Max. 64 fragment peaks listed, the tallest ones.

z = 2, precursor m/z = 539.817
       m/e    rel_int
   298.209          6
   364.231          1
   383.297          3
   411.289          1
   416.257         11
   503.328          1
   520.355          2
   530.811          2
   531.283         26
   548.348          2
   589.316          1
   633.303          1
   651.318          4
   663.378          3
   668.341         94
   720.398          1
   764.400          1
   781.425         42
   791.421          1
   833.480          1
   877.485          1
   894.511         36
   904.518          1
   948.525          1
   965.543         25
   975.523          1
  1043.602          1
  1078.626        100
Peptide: LALIHDGLAR (0.99)
Chemical formula: C48H83N15O13; Calculated monoisotopic mass: 1077.6295 Da; Cleavages seen: 9 of 9; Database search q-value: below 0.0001; Source protein: 40S ribosomal protein S12 (PDIGIT_LOCUS6139, A0A9W4UF03); Residues: 41-50; Protein's organism: Periconia digitata; Stretches of unproven order: none
Matched peaks: 298.209 (b3) | 364.231 (internal-LIH) | 383.297 (a4) | 411.289 (b4) | 416.257 (y4) | 520.355 (a5) | 530.811 (precursor-H2O++) | 531.283 (y5) | 548.348 (b5) | 651.318 (y6-NH3) | 663.378 (b6) | 668.341 (y6) | 720.398 (b7) | 764.400 (y7-NH3) | 781.425 (y7) | 833.480 (b8) | 877.485 (y8-NH3) | 894.511 (y8) | 904.518 (b9) | 948.525 (y9-NH3) | 965.543 (y9) | 1078.626 (precursor)

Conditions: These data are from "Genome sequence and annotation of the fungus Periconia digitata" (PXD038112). Sample organism: Periconia digitata. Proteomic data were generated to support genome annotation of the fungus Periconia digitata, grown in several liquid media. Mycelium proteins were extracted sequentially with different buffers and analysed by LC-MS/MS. Experimental condition: strain: Y3 (CNCM I-4278); material: mycelium. The protein sample was treated with trypsin for digestion. Recorded on timsTOF Pro.